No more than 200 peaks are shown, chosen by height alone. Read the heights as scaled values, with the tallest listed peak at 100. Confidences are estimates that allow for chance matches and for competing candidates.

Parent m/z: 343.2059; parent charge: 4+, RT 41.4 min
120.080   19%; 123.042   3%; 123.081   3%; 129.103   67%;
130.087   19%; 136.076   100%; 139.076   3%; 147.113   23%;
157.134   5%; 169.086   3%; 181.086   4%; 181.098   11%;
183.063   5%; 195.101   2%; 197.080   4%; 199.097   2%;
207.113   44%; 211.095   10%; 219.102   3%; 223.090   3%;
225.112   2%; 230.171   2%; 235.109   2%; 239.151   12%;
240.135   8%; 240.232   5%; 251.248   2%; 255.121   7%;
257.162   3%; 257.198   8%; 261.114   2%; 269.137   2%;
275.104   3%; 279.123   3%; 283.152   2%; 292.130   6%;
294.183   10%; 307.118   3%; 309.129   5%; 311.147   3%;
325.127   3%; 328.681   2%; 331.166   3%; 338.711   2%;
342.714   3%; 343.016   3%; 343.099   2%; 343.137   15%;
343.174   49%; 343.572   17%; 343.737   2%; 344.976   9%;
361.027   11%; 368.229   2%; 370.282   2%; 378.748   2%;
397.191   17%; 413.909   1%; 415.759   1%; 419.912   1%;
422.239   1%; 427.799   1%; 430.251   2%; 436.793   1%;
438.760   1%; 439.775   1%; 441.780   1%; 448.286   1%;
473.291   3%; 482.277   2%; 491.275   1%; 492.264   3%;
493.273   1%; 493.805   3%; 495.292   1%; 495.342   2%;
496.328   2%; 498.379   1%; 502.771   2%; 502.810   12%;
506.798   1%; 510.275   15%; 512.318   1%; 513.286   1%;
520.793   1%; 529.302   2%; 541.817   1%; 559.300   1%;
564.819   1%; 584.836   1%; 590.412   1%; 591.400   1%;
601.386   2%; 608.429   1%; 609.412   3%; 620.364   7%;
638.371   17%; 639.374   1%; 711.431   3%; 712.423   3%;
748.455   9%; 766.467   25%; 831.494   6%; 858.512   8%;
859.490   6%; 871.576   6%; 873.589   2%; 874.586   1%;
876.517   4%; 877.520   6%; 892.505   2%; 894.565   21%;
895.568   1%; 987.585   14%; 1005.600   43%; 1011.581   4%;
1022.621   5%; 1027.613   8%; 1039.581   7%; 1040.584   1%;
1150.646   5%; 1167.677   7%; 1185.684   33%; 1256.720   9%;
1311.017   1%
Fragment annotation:
147.113 y1 +K
294.183 y2 +F
397.191 y3 +C
199.097 y3++
510.275 y4 +L
638.371 y5 +K
766.467 y6 +K
894.565 y7 +K
1022.621 y8 +Q
1185.684 y9 +Y
1256.720 y10 +A
129.103 y1-H2O
130.087 y1-NH3
492.264 y4-H2O
1005.600 y8-NH3
584.836 y9-NH3++
157.134 a2
207.113 int AY-CO
235.109 int AY
257.162 int QK
257.198 int KK
292.130 int YQ
370.282 int KKL
473.291 int KKLC
498.379 int KKKL
120.080 Imm-F
136.076 Imm-Y
639.374 y5 iso1
895.568 y7 iso1
Candidate sequences:
  IAYQKKKLCFK (99%)
Mods: none
Molecular formula: C65H108N16O14S
Theoretical neutral mass: 1368.7952 Da
Intensity explained: 56%
Taxon: Homo sapiens
Measured neutral mass: 1368.794 Da

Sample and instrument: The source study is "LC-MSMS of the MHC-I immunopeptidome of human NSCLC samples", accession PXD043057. Sample: Homo sapiens. Take into account that no protease digestion was applied to these peptides. Instrument of acquisition: orbitrap.